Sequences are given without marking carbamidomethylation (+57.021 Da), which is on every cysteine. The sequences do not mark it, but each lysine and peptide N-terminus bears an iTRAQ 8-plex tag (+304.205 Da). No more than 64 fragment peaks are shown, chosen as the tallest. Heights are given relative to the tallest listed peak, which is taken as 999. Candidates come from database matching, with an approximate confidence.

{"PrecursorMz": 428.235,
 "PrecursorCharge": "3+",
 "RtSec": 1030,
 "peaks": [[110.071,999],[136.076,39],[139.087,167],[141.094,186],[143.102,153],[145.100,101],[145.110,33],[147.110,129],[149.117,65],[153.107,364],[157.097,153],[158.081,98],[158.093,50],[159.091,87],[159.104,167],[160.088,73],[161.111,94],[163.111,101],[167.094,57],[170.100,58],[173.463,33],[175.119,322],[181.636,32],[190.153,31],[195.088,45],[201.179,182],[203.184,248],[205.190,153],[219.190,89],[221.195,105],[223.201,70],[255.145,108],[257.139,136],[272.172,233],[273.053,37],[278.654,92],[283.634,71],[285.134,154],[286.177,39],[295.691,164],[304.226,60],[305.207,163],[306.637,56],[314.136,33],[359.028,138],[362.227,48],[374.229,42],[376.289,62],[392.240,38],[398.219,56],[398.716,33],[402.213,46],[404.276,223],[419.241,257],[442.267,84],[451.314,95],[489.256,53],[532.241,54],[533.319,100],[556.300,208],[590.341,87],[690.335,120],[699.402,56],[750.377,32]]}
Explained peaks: 110.071 imm H | 175.119 y1 | 419.241 y3 | 272.172 y2 | 404.276 b1 | 556.300 y4 | 255.145 y2-NH3 | 533.319 b2 | 278.654 y4^2 | 590.341 b3 | 376.289 a1 | 158.093 y1-NH3 | 402.213 y3-NH3 | 750.377 y6
ID: VEGHHFPR, probability 99%
Modifications: only the fixed ones | Chemical formula: C51[13C]7H87N18[15N]O14 | Calculated mass: 1281.6885 Da | Matched intensity: 37% | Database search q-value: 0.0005 | Precursor neutral mass: 1281.683 Da

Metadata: The sample comes from Sus scrofa domesticus. The sample: run type: fraction series; strain: Duroc x Landrace x Large White crossbred; material: longissimus dorsi skeletal muscle; multiplexed diets: control (1.31% lysine), lysine deficiency (0.83% lysine), lysine rescue, pooled reference; fraction: 14. Digest: trypsin. Instrument: Orbitrap Fusion, HCD.